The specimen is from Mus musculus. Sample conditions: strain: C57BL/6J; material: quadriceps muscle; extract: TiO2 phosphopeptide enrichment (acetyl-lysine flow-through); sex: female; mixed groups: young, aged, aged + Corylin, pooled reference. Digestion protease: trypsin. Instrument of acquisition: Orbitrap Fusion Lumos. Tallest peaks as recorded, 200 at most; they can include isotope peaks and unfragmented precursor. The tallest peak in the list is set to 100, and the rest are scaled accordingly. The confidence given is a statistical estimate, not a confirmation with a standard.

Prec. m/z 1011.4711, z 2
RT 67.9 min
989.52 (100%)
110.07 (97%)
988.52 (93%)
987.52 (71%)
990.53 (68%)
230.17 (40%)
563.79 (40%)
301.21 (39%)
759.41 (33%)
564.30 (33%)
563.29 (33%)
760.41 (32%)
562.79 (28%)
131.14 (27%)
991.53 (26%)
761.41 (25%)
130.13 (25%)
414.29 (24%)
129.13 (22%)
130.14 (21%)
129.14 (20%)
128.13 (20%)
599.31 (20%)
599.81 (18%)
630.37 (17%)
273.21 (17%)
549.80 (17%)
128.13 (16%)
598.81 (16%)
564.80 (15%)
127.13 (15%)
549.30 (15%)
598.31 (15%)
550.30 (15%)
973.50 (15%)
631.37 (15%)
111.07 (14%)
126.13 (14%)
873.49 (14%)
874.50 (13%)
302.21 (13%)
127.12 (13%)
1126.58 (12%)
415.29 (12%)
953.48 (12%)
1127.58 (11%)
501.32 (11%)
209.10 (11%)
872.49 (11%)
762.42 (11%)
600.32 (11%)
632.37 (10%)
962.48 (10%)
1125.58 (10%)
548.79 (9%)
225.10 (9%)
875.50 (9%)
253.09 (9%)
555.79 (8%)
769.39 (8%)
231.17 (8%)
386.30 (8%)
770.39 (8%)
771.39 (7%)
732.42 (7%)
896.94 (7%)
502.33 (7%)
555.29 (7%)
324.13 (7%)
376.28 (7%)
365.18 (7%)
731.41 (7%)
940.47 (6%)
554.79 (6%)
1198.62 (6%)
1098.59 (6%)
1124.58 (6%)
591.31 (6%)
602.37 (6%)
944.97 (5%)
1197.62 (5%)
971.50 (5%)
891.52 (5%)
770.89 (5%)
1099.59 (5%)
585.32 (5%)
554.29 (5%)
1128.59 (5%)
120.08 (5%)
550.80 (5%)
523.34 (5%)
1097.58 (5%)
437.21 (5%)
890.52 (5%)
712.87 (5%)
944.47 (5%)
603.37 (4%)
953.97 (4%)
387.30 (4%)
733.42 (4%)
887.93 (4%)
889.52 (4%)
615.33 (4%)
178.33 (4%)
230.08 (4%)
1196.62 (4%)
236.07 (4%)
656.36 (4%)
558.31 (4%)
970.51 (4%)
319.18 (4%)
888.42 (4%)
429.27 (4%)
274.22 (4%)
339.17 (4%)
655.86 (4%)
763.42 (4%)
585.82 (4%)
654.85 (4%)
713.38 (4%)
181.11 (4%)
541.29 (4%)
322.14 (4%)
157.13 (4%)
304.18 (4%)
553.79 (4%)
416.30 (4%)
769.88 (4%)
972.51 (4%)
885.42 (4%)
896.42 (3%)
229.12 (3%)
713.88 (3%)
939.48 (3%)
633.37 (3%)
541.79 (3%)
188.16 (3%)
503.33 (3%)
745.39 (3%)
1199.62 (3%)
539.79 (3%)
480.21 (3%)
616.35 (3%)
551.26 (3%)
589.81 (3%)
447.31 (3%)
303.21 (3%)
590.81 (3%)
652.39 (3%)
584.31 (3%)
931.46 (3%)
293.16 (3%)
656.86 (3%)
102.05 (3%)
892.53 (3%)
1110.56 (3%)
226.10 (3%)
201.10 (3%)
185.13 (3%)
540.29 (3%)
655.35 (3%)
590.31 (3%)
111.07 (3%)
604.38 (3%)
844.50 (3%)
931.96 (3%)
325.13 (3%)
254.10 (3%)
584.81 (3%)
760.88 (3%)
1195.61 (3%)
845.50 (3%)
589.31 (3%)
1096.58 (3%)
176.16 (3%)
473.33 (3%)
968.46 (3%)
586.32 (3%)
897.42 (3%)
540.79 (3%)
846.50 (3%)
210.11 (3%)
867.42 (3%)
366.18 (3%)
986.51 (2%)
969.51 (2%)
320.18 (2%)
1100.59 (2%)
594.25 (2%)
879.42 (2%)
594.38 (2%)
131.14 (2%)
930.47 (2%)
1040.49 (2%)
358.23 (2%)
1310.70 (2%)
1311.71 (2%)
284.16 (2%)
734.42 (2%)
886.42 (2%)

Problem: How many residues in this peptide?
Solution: It has 16 residues.

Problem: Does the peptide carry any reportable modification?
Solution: Yes, the peptide bears a TMT 6/10/11-plex tag on the N-terminus and oxidation on M13.

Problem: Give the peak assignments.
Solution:
b1: 301.21
b2: 414.29
b3: 501.32
b4: 630.37
b5: 759.41
b6: 872.49
b7: 987.52
b8: 1124.58
b8^2: 562.79
b9: 1195.61
b9^2: 598.31
b10^2: 654.85
b12^2: 769.39
b7-H2O: 969.51
b8-H2O^2: 553.79
b9-H2O^2: 589.31
b12-NH3^2: 760.88
a1: 273.21
a2: 386.30
a3: 473.33
a4: 602.37
a5: 731.41
a6: 844.50
a8: 1096.58
int DHA: 324.13
int LDHA: 437.21
immonium E: 102.05
immonium H: 110.07
cleaved tag: 230.17
reporter ion: 126.13
reporter ion: 127.12
reporter ion: 127.13
reporter ion: 128.13
reporter ion: 128.13
reporter ion: 129.13
reporter ion: 129.14
reporter ion: 130.13
reporter ion: 130.14
reporter ion: 131.14
reporter ion: 131.14
immonium H iso1: 111.07
cleaved tag iso1: 231.17
a1 iso1: 274.22
b1 iso1: 302.21
b1 iso2: 303.21
int DHA iso1: 325.13
a2 iso1: 387.30
b2 iso1: 415.29
b2 iso2: 416.30
b3 iso1: 502.33
b3 iso2: 503.33
b8-H2O^2 iso1: 554.29
b8-H2O^2 iso2: 554.79
b8-H2O^2 iso3: 555.29
b8^2 iso1: 563.29
b8^2 iso2: 563.79
b8^2 iso3: 564.30
b9-H2O^2 iso1: 589.81
b9-H2O^2 iso2: 590.31
b9-H2O^2 iso3: 590.81
b9^2 iso1: 598.81
b9^2 iso2: 599.31
b9^2 iso3: 599.81
a4 iso1: 603.37
a4 iso2: 604.38
b4 iso1: 631.37
b4 iso2: 632.37
b4 iso3: 633.37
b10^2 iso1: 655.35
b10^2 iso2: 655.86
b10^2 iso3: 656.36
b5 iso1: 760.41
b5 iso2: 761.41
b5 iso3: 762.42
b12^2 iso1: 769.88
a6 iso1: 845.50
a6 iso2: 846.50

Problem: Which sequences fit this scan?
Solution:
1. [+229.1629]-AISEELDHALNDM[+15.9949]TSM | 99%

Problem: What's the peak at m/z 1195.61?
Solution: The peak at m/z 1195.61 is the ion b9, which here means the first 9 residues (AISEELDHA), charge 1+.

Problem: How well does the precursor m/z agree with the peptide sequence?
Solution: Error -0.4 ppm vs. calculated m/z 1011.4715.